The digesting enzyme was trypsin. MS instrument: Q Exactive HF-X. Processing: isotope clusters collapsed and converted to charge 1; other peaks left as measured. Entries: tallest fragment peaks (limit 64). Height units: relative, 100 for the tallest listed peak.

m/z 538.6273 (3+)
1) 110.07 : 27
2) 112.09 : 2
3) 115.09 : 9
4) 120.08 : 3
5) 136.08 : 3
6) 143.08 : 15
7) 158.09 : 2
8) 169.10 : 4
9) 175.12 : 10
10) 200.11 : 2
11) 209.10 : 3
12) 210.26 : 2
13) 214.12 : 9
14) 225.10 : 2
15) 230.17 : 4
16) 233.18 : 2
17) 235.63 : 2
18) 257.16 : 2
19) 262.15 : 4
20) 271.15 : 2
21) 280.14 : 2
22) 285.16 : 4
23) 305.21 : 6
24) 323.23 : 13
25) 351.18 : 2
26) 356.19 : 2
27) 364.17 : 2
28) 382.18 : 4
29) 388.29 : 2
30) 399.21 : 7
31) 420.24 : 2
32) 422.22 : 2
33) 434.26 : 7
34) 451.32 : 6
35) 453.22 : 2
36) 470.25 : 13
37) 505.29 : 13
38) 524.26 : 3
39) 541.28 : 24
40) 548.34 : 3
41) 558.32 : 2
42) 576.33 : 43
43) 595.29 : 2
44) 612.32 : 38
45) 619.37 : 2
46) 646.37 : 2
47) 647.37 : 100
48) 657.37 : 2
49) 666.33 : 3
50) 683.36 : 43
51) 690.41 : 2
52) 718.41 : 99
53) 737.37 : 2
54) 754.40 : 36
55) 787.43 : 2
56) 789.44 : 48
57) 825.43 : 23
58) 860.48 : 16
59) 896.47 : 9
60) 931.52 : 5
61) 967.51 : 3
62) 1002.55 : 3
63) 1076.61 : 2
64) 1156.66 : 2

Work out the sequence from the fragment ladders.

The precursor ion (m/z 538.6273, charge 3+) has a neutral mass of 1612.860 Da.

y series, reading in from the C-terminus, initial value water plus a proton (19.018):
y1 175.12: +156.10 = R
y2 262.15: +87.03 = S
y3 399.21: +137.06 = H
y4 470.25: +71.04 = A
y5 541.28: +71.03 = A
y6 612.32: +71.04 = A
y7 683.36: +71.04 = A
y8 754.40: +71.04 = A
y9 825.43: +71.03 = A
y10 896.47: +71.04 = A
y11 967.51: +71.04 = A
End of the y ladder to MH+: 646.36 = a stretch of undetermined residues

The b ions, taken from the N-terminus, build up from a proton (1.007):
b1 434.26: +433.25 = E with the terminal +304.21
b2 505.29: +71.03 = A
b3 576.33: +71.04 = A
b4 647.37: +71.04 = A
b5 718.41: +71.04 = A
b6 789.44: +71.03 = A
b7 860.48: +71.04 = A
b8 931.52: +71.04 = A
b9 1002.55: +71.03 = A

The peptide matched here is [+304.2071]-EAAAAAAAAAAAHSR; its mass is calculated as 1612.861 Da.

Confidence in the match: near certain, 99%
Assigned peaks: 175.12 y1, 262.15 y2, 399.21 y3, 200.11 y3^2, 470.25 y4, 235.63 y4^2, 541.28 y5, 271.15 y5^2, 612.32 y6, 683.36 y7, 754.40 y8, 825.43 y9, 896.47 y10, 967.51 y11, 434.26 b1, 505.29 b2, 576.33 b3, 647.37 b4, 718.41 b5, 789.44 b6, 860.48 b7, 931.52 b8, 1002.55 b9, 158.09 y1-NH3, 382.18 y3-NH3, 453.22 y4-NH3, 524.26 y5-NH3, 595.29 y6-NH3, 666.33 y7-NH3, 737.37 y8-NH3, 558.32 b3-H2O, 548.34 a3, 619.37 a4, 690.41 a5, 115.09 int(AA-CO), 143.08 int(AA), 209.10 int(AH), 214.12 int(AAA), 225.10 int(HS), 280.14 int(AAH), 285.16 int(AAAA), 351.18 int(AAAH), 110.07 H immonium, 112.09 R-NH3 immonium, 305.21 cleaved tag